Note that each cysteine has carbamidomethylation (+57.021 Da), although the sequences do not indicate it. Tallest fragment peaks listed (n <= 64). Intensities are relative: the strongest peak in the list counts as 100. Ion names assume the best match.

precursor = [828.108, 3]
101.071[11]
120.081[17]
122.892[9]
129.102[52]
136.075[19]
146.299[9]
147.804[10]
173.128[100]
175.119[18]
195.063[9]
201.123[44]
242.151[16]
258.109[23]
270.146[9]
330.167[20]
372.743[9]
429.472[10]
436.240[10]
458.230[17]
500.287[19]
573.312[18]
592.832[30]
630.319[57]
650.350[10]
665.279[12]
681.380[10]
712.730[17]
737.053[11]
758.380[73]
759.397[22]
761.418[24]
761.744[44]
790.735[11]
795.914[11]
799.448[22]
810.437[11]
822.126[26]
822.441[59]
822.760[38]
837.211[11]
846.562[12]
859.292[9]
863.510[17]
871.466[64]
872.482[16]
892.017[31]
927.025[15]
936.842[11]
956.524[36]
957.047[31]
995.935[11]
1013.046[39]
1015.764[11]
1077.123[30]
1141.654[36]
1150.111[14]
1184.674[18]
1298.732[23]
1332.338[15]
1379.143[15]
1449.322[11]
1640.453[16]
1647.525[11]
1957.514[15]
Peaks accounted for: immonium Q at 101.07, a2 at 173.13, y1 at 175.12, b2 at 201.12, internal QL at 242.15, internal EQ at 258.11, b3 at 330.17, y8++ at 436.24, b4 at 458.23, y9++ at 500.29, y11++ at 592.83, y6 at 630.32, y7 at 758.38, b7-H2O at 810.44, parent-NH3+++ at 822.44, y8 at 871.47, y17++ at 956.52, y18++ at 1013.05
Best match: SIEQLEKELLN(+0.98)GQKLQGPETAR
How sure: 0.85
PTMs: deamidation on N11 | Explained intensity: 44% | Protein: Glycerol-3-phosphate dehydrogenase [NAD(+)], cytoplasmic (GPD1, P21695) | Residues: 283-304 | Protein's organism: Homo sapiens | Measured neutral mass: 2481.302 Da

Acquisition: Derived from Homo sapiens. Digestion protease: trypsin. Fragment ions were generated by HCD.